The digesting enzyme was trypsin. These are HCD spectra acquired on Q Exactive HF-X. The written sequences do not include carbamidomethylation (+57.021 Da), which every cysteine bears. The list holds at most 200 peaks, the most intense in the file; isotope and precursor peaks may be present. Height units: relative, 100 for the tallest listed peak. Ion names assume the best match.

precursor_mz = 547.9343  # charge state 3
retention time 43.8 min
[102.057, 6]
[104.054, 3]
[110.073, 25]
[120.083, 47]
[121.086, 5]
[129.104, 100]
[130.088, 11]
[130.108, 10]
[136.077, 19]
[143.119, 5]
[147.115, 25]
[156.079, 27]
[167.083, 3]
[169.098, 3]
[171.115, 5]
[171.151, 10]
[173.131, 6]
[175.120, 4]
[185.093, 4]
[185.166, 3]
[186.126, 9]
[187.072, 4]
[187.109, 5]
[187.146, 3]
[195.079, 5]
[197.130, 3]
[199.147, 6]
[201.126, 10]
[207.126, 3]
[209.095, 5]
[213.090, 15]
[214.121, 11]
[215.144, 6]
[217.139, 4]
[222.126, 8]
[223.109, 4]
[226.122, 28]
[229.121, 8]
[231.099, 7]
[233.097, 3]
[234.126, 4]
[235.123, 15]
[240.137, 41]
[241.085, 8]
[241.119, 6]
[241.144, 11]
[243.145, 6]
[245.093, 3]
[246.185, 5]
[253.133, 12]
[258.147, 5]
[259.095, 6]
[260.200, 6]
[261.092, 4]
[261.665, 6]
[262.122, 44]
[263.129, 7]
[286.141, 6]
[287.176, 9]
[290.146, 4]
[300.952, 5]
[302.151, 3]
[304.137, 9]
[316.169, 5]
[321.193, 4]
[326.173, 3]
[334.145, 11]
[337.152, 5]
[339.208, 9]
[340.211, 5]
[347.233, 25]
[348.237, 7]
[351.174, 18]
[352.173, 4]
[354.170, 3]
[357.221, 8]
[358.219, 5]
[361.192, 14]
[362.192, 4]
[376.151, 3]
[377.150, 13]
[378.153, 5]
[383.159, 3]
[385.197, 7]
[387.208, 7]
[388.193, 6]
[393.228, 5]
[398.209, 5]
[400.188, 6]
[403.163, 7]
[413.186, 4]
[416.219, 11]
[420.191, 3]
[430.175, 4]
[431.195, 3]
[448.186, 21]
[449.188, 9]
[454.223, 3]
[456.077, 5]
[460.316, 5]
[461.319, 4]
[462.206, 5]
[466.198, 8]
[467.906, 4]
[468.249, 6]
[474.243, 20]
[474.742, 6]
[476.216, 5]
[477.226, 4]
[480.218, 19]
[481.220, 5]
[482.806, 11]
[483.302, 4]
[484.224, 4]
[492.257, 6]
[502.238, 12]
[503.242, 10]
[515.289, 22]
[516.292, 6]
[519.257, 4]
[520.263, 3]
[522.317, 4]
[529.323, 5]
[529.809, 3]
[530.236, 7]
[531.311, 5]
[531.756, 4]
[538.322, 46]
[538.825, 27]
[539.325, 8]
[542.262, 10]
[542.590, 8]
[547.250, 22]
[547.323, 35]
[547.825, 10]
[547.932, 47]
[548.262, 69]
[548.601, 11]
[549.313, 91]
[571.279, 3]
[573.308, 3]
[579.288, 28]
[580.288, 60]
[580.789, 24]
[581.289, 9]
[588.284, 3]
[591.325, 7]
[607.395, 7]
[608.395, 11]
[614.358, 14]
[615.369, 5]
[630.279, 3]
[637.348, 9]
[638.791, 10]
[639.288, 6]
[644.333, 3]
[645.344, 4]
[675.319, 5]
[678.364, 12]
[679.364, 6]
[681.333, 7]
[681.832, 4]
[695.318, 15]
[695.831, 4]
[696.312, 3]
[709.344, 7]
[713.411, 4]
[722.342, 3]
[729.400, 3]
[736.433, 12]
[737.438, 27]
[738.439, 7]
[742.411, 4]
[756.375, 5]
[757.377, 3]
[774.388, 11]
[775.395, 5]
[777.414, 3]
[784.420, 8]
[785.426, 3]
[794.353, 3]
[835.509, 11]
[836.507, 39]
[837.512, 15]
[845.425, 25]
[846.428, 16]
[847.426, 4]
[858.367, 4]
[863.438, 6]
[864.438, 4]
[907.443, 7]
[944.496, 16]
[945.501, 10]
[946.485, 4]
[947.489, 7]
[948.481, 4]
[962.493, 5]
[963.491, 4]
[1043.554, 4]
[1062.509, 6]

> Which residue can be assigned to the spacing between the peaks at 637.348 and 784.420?
The spacing comes out at 147.072. That corresponds to phenylalanine (F), residue mass 147.068.

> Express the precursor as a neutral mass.
1640.781 Da, which is the difference m/z − 1.00728 multiplied by 3.

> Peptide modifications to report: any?
Yes, the peptide is modified: cyclisation to pyroglutamate on the N-terminus.

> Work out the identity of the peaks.
102.057 -> imm E, 110.073 -> imm H, 120.083 -> imm F, 121.086 -> imm F 13C, 136.077 -> imm Y, 156.079 -> y1, 213.090 -> a2, 235.123 -> y2-H2O, 241.085 -> b2, 253.133 -> y2, 261.665 -> y4++, 466.198 -> b4-NH3, 467.906 -> y11+++, 474.243 -> y7++, 474.742 -> y7++ 13C, 522.317 -> y4, 531.756 -> y8++, 542.262 -> prec-NH3+++, 547.932 -> prec+++, 548.262 -> prec+++ 13C, 548.601 -> prec+++ 13C2, 571.279 -> y9-H2O++, 580.288 -> y9++, 580.789 -> y9++ 13C, 581.289 -> y9++ 13C2, 630.279 -> b10-NH3++, 637.348 -> y5, 638.791 -> b10++, 639.288 -> b10++ 13C, 644.333 -> y10++, 784.420 -> y6, 785.426 -> y6 13C, 794.353 -> int(PDYFDR), 858.367 -> b7, 947.489 -> y7, 1062.509 -> y8

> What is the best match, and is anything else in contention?
(-17.03)-QENKPDYFDRLPH
Probability: 99%
Another precursor seems to contribute: EKVEFISLK, charge 2, m/z 546.83; its peaks: 147.115 -> y1, 258.147 -> b2, 260.200 -> y2, 347.233 -> y3, 357.221 -> b3, 460.316 -> y4, 736.433 -> y6, 835.509 -> y7